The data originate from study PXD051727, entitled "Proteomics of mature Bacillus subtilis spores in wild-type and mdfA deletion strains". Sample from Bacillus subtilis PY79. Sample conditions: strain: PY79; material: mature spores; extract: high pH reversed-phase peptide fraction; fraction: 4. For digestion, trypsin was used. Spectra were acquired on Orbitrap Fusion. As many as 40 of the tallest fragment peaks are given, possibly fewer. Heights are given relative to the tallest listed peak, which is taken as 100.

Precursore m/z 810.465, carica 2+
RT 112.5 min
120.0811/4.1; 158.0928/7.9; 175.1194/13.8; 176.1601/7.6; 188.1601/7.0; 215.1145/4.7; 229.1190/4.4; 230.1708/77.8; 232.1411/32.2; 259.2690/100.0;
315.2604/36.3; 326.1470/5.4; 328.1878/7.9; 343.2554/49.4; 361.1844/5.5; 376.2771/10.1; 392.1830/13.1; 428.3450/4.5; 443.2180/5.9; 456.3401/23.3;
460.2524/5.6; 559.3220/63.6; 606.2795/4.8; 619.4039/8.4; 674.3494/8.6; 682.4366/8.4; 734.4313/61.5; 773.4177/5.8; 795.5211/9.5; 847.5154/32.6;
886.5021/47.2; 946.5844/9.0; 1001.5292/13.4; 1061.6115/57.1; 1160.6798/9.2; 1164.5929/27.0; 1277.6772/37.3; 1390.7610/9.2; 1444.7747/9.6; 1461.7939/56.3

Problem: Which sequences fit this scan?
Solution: [TMT6plex]-IIYDLVDVVEGR (0.99)

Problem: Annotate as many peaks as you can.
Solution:
175.1194 y1+
232.1411 y2+
361.1844 y3+
460.2524 y4+
559.3220 y5+
674.3494 y6+
773.4177 y7+
886.5021 y8+
1001.5292 y9+
1164.5929 y10+
1277.6772 y11+
343.2554 b1+
456.3401 b2+
619.4039 b3+
734.4313 b4+
847.5154 b5+
946.5844 b6+
1061.6115 b7+
1160.6798 b8+
158.0928 y1-NH3+
215.1145 y2-NH3+
315.2604 a1+
428.3450 a2+
229.1190 internal DL
328.1878 internal DLV
392.1830 internal IYD
443.2180 internal DLVD
230.1708 whole tag